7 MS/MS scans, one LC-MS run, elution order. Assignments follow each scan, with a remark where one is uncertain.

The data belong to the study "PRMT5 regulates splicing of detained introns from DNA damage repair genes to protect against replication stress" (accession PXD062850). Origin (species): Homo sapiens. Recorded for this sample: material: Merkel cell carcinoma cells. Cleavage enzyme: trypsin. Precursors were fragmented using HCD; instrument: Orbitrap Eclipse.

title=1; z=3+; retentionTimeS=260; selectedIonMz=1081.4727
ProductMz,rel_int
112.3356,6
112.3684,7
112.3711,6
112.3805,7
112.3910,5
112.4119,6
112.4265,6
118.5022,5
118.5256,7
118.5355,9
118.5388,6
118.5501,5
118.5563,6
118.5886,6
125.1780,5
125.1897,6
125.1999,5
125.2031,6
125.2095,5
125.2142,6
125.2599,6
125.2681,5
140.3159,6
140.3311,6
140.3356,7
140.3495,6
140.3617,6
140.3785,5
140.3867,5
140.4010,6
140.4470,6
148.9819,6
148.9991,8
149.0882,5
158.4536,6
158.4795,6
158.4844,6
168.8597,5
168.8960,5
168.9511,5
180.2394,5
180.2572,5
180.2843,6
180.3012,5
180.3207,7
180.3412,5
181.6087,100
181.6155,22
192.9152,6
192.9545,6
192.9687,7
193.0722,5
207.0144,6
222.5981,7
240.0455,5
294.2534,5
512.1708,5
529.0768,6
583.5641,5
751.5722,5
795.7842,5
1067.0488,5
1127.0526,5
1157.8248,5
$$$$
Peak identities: no assignments
Assignment: no reliable match

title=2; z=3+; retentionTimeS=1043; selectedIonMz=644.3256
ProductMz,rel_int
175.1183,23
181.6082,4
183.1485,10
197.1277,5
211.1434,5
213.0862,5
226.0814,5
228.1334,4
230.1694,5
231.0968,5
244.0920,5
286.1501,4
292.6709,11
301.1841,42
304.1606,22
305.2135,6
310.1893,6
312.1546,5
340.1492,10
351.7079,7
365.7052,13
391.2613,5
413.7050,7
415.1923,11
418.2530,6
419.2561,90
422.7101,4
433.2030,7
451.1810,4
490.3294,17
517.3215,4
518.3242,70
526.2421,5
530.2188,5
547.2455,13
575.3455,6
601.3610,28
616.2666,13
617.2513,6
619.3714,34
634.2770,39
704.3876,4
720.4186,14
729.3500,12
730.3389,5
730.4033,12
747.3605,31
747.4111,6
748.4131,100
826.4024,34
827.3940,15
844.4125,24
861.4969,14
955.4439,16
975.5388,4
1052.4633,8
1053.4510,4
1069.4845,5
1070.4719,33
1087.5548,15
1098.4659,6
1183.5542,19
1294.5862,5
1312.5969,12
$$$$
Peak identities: no assignments
Assignment: no confident match

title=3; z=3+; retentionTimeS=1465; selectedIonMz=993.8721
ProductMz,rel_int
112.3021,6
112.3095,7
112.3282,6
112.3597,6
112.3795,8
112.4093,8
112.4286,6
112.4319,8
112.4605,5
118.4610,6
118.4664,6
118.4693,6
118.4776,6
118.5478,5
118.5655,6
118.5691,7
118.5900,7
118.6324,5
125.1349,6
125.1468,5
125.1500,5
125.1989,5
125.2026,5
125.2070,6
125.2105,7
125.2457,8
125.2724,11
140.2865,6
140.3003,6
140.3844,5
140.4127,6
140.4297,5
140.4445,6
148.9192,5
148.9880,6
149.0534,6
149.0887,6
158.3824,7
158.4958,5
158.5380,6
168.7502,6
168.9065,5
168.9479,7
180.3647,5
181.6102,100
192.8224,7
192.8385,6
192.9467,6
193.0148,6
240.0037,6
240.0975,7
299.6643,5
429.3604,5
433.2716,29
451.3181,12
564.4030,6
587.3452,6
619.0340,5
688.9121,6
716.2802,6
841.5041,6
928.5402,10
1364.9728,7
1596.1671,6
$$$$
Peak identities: no assignments
Assignment: no confident match

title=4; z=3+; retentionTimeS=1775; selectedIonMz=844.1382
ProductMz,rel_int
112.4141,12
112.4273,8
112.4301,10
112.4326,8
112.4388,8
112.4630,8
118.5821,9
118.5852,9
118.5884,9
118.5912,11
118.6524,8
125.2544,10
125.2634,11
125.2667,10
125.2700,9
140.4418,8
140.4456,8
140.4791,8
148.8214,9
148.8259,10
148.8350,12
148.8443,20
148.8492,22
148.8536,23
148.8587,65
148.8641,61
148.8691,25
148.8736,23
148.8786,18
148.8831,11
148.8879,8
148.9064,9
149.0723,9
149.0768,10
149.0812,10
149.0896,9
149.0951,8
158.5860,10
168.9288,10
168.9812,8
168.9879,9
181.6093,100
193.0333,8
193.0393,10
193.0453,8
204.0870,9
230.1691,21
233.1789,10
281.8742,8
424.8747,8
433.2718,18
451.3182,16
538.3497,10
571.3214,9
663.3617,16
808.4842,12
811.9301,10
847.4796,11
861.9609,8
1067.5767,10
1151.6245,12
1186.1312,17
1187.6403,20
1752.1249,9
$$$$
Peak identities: no assignments
Assignment: no peptide assigned

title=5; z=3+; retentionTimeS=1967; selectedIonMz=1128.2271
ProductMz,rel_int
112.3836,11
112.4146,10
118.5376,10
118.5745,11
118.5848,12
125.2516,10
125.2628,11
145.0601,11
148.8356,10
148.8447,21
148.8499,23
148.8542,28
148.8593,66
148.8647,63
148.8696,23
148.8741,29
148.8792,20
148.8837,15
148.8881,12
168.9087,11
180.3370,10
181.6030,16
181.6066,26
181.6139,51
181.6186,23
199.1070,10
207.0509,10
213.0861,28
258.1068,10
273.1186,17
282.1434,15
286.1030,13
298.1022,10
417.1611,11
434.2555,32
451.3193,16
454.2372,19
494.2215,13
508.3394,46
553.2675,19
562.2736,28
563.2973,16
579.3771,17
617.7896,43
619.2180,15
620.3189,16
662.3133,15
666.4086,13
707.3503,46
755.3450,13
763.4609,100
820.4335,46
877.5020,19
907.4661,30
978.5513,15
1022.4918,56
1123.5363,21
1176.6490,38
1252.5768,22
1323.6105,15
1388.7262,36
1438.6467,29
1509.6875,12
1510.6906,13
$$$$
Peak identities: no assignments
Assignment: no peptide assigned
Seems to contain ions of: (+304.21)-EEGSLSDTEADAVSGQLPDPTTNPSAGK(+304.21) (3+, m/z 1127.90): 451.3193: y1 | 508.3394: y2 | 563.2973: b2 | 579.3771: y3 | 620.3189: b3 | 666.4086: y4 | 707.3503: b4 | 763.4609: y5 | 820.4335: b5 | 877.5020: y6 | 907.4661: b6 | 978.5513: y7 | 1022.4918: b7 | 1123.5363: b8 | 1176.6490: y9 | 1388.7262: y11 | 1438.6467: b11 | 1509.6875: b12

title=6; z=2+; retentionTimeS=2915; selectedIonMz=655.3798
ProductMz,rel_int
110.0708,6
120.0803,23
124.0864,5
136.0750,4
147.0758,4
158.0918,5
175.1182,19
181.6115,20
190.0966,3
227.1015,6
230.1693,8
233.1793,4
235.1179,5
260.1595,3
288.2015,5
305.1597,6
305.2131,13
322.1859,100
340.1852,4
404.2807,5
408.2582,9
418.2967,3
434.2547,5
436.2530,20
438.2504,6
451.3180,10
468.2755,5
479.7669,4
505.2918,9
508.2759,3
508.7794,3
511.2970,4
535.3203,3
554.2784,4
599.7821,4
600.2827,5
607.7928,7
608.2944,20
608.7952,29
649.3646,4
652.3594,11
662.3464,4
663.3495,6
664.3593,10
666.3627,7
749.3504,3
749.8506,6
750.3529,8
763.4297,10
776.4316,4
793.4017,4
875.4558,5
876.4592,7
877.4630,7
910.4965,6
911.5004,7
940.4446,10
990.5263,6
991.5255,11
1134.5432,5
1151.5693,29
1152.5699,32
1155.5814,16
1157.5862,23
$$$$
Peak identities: no assignments
Assignment: no confident match

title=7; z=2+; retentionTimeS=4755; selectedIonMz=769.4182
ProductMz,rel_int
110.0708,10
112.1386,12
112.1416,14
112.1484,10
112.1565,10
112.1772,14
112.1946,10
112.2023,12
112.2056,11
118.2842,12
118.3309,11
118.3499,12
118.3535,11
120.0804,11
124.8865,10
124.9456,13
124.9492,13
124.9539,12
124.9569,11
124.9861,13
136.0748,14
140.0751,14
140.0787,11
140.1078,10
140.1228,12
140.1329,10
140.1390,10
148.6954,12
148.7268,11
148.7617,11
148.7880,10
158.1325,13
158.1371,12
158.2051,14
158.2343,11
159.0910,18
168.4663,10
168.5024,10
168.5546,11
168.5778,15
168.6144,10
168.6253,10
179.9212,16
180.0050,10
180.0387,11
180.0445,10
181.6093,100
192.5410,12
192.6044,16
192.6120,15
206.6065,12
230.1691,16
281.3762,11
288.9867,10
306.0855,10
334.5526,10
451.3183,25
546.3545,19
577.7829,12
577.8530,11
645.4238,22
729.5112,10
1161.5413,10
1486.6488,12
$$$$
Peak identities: no assignments
Assignment: unknown